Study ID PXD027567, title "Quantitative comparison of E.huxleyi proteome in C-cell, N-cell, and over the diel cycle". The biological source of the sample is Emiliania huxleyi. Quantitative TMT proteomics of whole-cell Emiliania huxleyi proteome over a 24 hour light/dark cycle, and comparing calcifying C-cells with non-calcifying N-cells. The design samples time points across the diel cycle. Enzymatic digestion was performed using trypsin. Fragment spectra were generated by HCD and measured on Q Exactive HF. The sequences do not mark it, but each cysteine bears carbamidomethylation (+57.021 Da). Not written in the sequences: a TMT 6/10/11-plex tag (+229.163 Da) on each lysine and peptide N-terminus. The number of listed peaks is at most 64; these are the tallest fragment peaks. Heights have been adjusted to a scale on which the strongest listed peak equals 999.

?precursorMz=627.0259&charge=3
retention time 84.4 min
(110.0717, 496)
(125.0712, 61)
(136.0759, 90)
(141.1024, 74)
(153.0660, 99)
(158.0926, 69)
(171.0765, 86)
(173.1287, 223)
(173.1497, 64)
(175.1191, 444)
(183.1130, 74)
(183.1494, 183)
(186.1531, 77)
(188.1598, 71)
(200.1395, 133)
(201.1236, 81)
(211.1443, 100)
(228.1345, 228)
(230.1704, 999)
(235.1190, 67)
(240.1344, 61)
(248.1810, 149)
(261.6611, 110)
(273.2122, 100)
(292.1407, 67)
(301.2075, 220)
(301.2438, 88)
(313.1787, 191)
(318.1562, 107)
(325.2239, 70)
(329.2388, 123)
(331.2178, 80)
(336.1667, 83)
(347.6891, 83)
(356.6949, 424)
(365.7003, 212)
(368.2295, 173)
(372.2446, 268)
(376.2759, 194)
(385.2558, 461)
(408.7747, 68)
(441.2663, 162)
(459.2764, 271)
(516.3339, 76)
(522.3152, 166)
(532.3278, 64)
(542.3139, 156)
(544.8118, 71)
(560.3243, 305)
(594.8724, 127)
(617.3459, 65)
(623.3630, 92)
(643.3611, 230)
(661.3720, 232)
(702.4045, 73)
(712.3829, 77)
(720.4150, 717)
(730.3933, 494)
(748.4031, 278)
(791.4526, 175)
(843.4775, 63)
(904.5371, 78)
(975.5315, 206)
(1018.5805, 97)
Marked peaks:
| m/z | ion |
|---|---|
| 175.12 | y1 |
| 385.26 | y3 |
| 522.32 | y4 |
| 261.66 | y4²⁺ |
| 623.36 | y5 |
| 720.42 | y6 |
| 791.45 | y7 |
| 904.54 | y8 |
| 1018.58 | y9 |
| 301.21 | b1 |
| 372.24 | b2 |
| 459.28 | b3 |
| 560.32 | b4 |
| 661.37 | b5 |
| 748.40 | b6 |
| 975.53 | b8 |
| 158.09 | y1-NH3 |
| 368.23 | y3-NH3 |
| 702.40 | y6-H2O |
| 441.27 | b3-H2O |
| 542.31 | b4-H2O |
| 643.36 | b5-H2O |
| 730.39 | b6-H2O |
| 843.48 | b7-H2O |
| 273.21 | a1 |
| 532.33 | a4 |
| 173.13 | internal SI-CO |
| 183.11 | internal SI-H2O |
| 183.15 | internal PI-CO |
| 200.14 | internal IN-CO |
| 201.12 | internal SI |
| 211.14 | internal PI |
| 228.13 | internal IN |
| 235.12 | internal HP |
| 318.16 | internal PTH-H2O |
| 336.17 | internal PTH |
| 110.07 | imm H |
| 230.17 | tag ion |
Rank 1: AASTTSINLAPTHPIR 99%
Modified residues: only the fixed ones
Formula: C79[13C]4H140N23[15N]O25
Calculated monoisotopic mass: 1878.0526 Da
Mass error: +1.7 ppm
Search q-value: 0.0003
Taxon: Emiliania huxleyi
Neutral mass: 1878.056 Da
Order not shown by the fragments: P14-I15